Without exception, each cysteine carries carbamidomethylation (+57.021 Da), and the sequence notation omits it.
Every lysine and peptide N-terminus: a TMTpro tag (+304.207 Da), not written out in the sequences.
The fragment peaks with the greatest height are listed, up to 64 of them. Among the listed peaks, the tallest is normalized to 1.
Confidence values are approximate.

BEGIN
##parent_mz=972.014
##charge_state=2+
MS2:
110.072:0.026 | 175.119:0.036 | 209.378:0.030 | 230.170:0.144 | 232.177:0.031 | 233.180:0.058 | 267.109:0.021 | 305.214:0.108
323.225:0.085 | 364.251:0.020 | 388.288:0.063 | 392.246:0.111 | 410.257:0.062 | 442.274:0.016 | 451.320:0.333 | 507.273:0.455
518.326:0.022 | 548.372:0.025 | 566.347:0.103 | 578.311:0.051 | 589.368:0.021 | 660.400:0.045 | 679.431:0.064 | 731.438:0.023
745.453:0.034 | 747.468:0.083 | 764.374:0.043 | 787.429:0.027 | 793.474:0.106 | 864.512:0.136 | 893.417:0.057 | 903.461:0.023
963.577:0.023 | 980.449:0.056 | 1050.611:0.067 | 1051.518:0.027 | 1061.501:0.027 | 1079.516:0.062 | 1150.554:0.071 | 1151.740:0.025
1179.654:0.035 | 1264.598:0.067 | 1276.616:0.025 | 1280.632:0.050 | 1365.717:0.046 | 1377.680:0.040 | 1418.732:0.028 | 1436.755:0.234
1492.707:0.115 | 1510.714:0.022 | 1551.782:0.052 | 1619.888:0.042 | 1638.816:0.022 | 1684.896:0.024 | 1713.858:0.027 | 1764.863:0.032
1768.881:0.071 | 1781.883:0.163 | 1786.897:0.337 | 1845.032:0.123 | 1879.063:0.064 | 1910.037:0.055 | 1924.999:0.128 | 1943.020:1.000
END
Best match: SN[Deamidated]AGEESVANLDK
Match confidence: confident
Chemical formula: C69[13C]14H137N17[15N]4O31
Calculated monoisotopic mass: 1942.0140 Da
Backbone bonds with an ion: 11 of 12
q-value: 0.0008
From protein: Succinate dehydrogenase [ubiquinone] flavoprotein subunit, mitochondrial (LOC103055336, A0A9F2RA87)
Identified fragments: 305.214 tag ion, 364.251 a(1)+, 392.246 b(1)+, 451.320 y(1)+, 507.273 b(2)+, 566.347 y(2)+, 578.311 b(3)+, 679.431 y(3)+, 764.374 b(5)+, 793.474 y(4)+, 864.512 y(5)+, 893.417 b(6)+, 963.577 y(6)+, 980.449 b(7)+, 1050.611 y(7)+, 1051.518 a(8)+, 1061.501 b(8)-H2O+, 1079.516 b(8)+, 1150.554 b(9)+, 1179.654 y(8)+, 1264.598 b(10)+, 1365.717 y(10)+, 1377.680 b(11)+, 1418.732 y(11)-H2O+, 1436.755 y(11)+, 1492.707 b(12)+, 1551.782 y(12)+, 1943.020 precursor+

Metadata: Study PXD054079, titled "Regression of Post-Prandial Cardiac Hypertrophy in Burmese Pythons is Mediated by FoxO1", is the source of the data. This one is from Python bivittatus. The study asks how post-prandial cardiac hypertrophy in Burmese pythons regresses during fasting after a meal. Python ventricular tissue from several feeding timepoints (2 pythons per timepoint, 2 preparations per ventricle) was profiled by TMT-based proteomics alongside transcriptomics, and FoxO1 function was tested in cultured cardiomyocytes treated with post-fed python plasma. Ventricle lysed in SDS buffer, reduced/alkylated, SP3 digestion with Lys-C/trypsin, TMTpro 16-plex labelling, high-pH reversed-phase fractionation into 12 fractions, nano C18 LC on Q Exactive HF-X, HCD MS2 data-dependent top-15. The protein sample was treated with trypsin for digestion. Instrument | Q Exactive HF-X. Fragments with a clear isotope pattern were recalculated as singly charged ions.